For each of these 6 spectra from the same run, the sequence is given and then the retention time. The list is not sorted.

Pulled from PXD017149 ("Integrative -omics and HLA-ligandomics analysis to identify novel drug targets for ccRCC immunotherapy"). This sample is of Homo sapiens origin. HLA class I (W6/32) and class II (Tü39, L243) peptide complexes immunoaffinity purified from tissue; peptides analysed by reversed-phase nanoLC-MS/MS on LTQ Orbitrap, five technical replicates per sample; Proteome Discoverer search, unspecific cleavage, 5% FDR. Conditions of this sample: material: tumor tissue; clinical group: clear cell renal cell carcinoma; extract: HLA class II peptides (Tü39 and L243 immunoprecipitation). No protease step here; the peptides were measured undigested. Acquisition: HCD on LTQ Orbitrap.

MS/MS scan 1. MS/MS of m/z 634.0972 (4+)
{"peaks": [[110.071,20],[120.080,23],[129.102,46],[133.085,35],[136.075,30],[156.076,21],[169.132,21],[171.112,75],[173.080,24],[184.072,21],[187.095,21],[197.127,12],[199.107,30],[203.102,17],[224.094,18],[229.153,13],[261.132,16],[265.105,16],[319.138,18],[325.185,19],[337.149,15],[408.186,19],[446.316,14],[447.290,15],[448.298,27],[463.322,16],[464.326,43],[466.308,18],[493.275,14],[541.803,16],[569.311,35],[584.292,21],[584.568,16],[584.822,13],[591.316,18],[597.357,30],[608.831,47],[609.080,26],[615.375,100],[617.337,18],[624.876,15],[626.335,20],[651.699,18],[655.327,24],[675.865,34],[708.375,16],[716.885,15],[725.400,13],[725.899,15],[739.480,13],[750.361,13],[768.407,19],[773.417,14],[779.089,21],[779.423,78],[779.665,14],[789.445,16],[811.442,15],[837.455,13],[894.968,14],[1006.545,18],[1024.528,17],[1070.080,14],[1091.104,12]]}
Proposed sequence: TPPVQAAYQKVVAGVANALAHKYH
Probability: 99%
Not ruled out: none found
Interpreted peaks:
156.076 y1
319.138 y2
584.292 y4
655.327 y5
768.407 y6
1024.528 y9
626.335 y12²⁺
675.865 y13²⁺
725.400 y14²⁺
789.445 y15²⁺
1070.080 y20²⁺
779.089 y22³⁺
584.568 y22⁴⁺
811.442 y23³⁺
608.831 y23⁴⁺
199.107 b2
716.885 y14-NH3²⁺
171.112 a2
325.185 internal PVQ
493.275 internal PPVQA
110.071 immonium H
136.075 immonium Y
584.822 y22⁴⁺ 13C
609.080 y23⁴⁺ 13C
725.899 y14²⁺ 13C
RT (min): 78.1

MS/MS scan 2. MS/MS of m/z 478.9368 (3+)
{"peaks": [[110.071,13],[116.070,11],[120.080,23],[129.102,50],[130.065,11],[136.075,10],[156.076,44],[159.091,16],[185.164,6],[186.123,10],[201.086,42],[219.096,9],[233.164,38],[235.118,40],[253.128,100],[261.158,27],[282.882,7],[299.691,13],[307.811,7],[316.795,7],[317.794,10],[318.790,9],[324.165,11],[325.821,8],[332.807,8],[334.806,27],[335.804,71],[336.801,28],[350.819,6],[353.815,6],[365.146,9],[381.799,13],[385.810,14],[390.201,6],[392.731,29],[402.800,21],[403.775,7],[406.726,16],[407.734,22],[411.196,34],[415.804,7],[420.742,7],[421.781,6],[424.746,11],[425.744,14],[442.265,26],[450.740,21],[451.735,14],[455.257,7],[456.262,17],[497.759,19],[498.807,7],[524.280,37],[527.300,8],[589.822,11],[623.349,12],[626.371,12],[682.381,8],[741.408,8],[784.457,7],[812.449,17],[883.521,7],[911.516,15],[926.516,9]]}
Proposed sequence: AGKNRVWVISAPH
Probability: 99%
Not ruled out: none found
Interpreted peaks:
156.076 y1
253.128 y2
324.165 y3
411.196 y4
524.280 y5
623.349 y6
589.822 y10²⁺
682.381 y12²⁺
455.257 y12³⁺
527.300 b5
626.371 b6
812.449 b7
406.726 b7²⁺
911.516 b8
456.262 b8²⁺
235.118 y2-H2O
120.080 b3-H2O²⁺
784.457 a7
883.521 a8
110.071 immonium H
159.091 immonium W
RT (min): 43.0

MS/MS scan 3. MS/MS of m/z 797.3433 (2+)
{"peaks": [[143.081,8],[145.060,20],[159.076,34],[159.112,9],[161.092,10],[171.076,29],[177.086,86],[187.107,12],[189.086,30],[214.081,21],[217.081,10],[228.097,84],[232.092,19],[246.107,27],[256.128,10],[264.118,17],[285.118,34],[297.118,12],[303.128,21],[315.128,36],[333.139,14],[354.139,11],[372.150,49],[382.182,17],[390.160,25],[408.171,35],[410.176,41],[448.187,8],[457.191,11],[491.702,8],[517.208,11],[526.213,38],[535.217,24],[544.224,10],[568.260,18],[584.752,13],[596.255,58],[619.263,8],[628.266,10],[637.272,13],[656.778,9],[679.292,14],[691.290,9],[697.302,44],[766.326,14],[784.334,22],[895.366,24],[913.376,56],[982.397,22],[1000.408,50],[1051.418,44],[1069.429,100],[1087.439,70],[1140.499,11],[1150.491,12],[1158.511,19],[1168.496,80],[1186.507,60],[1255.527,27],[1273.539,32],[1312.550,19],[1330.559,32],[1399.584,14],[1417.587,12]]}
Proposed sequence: GSAGHWTSESSVSGSTG
Probability: 99%
Not ruled out: none found
Interpreted peaks:
177.086 y2
264.118 y3
408.171 y5
145.060 b2
410.176 b5
596.255 b6
697.302 b7
784.334 b8
913.376 b9
457.191 b9²⁺
1000.408 b10
1087.439 b11
544.224 b11²⁺
1186.507 b12
1273.539 b13
637.272 b13²⁺
1330.559 b14
1417.587 b15
159.076 y2-H2O
246.107 y3-H2O
303.128 y4-H2O
390.160 y5-H2O
679.292 b7-H2O
766.326 b8-H2O
895.366 b9-H2O
448.187 b9-H2O²⁺
982.397 b10-H2O
491.702 b10-H2O²⁺
1069.429 b11-H2O
535.217 b11-H2O²⁺
1168.496 b12-H2O
584.752 b12-H2O²⁺
1255.527 b13-H2O
628.266 b13-H2O²⁺
1312.550 b14-H2O
656.778 b14-H2O²⁺
1399.584 b15-H2O
382.182 a5
568.260 a6
1158.511 a12
159.112 internal SV-CO
161.092 internal TS-CO
171.076 internal TS-H2O
187.107 internal SV
189.086 internal TS
214.081 internal SGS-H2O
217.081 internal SE
232.092 internal SGS
333.139 internal SGST
RT (min): 36.5

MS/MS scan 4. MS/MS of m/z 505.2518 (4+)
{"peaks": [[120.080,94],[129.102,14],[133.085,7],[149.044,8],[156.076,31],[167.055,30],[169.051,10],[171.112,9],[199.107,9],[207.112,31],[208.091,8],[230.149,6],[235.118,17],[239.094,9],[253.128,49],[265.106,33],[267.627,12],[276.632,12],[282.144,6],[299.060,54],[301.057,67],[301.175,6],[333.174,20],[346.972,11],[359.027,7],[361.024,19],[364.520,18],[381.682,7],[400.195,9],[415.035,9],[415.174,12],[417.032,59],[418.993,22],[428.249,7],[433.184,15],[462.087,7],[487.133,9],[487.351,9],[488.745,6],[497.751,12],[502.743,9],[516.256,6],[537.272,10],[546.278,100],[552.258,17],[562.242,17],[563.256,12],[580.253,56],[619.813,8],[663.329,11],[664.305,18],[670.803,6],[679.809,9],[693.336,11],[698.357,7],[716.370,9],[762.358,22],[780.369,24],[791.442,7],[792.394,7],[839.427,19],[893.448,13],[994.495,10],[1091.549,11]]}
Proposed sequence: ERM[+15.9949]FLSFPTTKTYFPH
Probability: 99%
Not ruled out: none found
Interpreted peaks:
156.076 y1
253.128 y2
400.195 y3
563.256 y4
664.305 y5
792.394 y6
893.448 y7
994.495 y8
497.751 y8²⁺
1091.549 y9
546.278 y9²⁺
364.520 y9³⁺
619.813 y10²⁺
663.329 y11²⁺
433.184 b3
580.253 b4
693.336 b5
780.369 b6
235.118 y2-H2O
488.745 y8-H2O²⁺
537.272 y9-H2O²⁺
415.174 b3-H2O
208.091 b3-H2O²⁺
516.256 b4-CH4SO
562.242 b4-H2O
716.370 b6-CH4SO
762.358 b6-H2O
381.682 b6-H2O²⁺
552.258 a4
171.112 internal PT-CO
199.107 internal PT
230.149 internal TK
428.249 internal PTTK
120.080 immonium F
RT (min): 66.0

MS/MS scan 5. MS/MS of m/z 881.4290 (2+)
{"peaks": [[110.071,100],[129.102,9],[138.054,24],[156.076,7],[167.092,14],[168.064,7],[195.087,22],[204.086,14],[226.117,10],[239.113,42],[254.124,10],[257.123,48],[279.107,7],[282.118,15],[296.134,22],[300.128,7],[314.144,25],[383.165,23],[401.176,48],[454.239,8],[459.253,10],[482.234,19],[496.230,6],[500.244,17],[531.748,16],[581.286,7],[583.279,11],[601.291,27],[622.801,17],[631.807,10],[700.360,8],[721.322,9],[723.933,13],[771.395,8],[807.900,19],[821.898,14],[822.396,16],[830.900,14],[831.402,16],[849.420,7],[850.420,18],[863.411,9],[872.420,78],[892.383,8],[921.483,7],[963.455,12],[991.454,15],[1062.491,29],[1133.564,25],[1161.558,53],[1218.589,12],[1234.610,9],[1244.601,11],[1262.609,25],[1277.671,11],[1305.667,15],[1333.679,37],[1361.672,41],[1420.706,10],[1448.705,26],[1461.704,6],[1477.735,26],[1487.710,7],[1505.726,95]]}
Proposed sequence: TGENYRGNVAVTVSGHT
Probability: 99%
Not ruled out: none found
Interpreted peaks:
257.123 y2
314.144 y3
401.176 y4
500.244 y5
601.291 y6
700.360 y7
771.395 y8
830.900 y16²⁺
721.322 b6
892.383 b8
991.454 b9
496.230 b9²⁺
1062.491 b10
531.748 b10²⁺
1161.558 b11
581.286 b11²⁺
1262.609 b12
631.807 b12²⁺
1361.672 b13
1448.705 b14
1505.726 b15
821.898 b16²⁺
239.113 y2-H2O
296.134 y3-H2O
383.165 y4-H2O
482.234 y5-H2O
583.279 y6-H2O
822.396 y16-NH3²⁺
1244.601 b12-H2O
622.801 b12-H2O²⁺
1487.710 b15-H2O
963.455 a9
1133.564 a11
1234.610 a12
1333.679 a13
1420.706 a14
1477.735 a15
872.420 precursor-H2O²⁺
167.092 internal GH-CO
195.087 internal GH
282.118 internal SGH
110.071 immonium H
831.402 y16²⁺ 13C
RT (min): 40.4

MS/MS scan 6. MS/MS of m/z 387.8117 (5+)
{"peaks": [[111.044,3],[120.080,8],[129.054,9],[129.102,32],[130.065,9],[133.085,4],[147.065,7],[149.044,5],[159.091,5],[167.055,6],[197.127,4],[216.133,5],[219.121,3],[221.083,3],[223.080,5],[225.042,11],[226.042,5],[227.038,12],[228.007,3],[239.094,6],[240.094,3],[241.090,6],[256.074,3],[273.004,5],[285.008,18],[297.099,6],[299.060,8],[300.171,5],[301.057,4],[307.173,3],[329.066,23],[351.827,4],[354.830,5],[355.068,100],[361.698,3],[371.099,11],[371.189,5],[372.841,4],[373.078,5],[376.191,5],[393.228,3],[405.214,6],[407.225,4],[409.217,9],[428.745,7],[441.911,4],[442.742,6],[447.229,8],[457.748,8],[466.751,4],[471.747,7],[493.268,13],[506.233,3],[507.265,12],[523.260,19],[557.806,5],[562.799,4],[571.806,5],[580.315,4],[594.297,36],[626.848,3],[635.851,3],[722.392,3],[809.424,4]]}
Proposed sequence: ATNRRVWELSKANSRF
Probability: 99%
Not ruled out: none found
Interpreted peaks:
409.217 y3
523.260 y4
594.297 y5
722.392 y6
361.698 y6²⁺
809.424 y7
405.214 y7²⁺
300.171 b5²⁺
442.742 b7²⁺
507.265 b8²⁺
506.233 y4-NH3
120.080 immonium F
159.091 immonium W
RT (min): 42.0